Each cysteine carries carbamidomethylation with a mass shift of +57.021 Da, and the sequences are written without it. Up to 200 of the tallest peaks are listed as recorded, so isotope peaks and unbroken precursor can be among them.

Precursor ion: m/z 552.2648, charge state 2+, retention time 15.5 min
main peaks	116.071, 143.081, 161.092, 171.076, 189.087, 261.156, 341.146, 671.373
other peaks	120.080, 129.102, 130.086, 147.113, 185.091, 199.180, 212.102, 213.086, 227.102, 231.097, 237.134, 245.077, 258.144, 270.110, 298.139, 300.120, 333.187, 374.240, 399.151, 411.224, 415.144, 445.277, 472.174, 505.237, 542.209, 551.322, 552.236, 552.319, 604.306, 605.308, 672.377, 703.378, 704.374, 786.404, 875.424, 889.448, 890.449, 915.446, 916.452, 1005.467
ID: STEDPEAINK
Est. probability: 0.99
Modified residues: none
Chemical formula: C45H74N12O20
Error: +0.7 ppm
Cleavages seen: 7 of 9
Measured neutral mass: 1102.515 Da
Residues the ladder does not order: S1-T2, P5-E6
Ions assigned: 147.113 y1, 261.156 y2, 374.240 y3, 445.277 y4, 671.373 y6, 786.404 y7, 915.446 y8, 189.087 b2, 129.102 y1-H2O, 130.086 y1-NH3, 171.076 b2-H2O, 300.120 b3-H2O, 415.144 b4-H2O, 161.092 a2, 185.091 DP-CO internal, 213.086 DP internal, 227.102 PE internal, 231.097 TE internal, 245.077 ED internal, 298.139 PEA internal, 411.224 PEAI internal, 672.377 y6 M+1, 916.452 y8 M+1

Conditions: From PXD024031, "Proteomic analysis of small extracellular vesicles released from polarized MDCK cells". Source species: Canis lupus familiaris. Conditions of this sample: strain: MDCK; material: small extracellular vesicles (100,000 g pellet) from conditioned medium; medium: culture medium without fetal bovine serum. Digestion protease: trypsin. The mass spectrometer used for acquisition was Q Exactive.